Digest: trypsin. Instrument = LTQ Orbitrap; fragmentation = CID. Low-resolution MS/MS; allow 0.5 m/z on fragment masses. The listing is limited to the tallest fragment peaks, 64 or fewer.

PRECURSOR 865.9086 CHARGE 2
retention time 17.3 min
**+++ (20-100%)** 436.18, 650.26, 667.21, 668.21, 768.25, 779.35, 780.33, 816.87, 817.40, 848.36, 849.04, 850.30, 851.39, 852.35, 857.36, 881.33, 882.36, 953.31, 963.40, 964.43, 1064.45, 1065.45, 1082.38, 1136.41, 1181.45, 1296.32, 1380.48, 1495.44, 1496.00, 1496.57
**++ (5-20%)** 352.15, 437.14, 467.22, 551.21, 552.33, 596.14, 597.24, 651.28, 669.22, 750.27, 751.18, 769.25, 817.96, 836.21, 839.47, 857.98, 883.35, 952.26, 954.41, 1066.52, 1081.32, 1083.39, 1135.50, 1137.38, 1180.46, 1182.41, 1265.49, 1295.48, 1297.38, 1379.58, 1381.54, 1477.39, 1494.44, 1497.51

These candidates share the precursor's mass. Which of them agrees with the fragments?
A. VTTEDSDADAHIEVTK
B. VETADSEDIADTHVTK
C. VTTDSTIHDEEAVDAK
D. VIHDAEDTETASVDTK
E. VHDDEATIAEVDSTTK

Answer: E
Matched ions (b and y): 2 for A, 1 for B, 2 for C, 7 for D and 21 for E.

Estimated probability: 99%
Assigned peaks:
ion	m/z
y8	850.30
y15^2+	816.87
y10	1064.45
b6	667.21
y7	779.35
b8	881.33
y6	650.26
y9	963.40
y4	436.18
b7	768.25
y5	551.21
b5	596.14
b10	1081.32
b9	952.26
y11	1135.50
b7-H2O	750.27
b3	352.15
b4	467.22
b11	1180.46
b12	1295.48
y4 isotope	437.14
y13	1379.58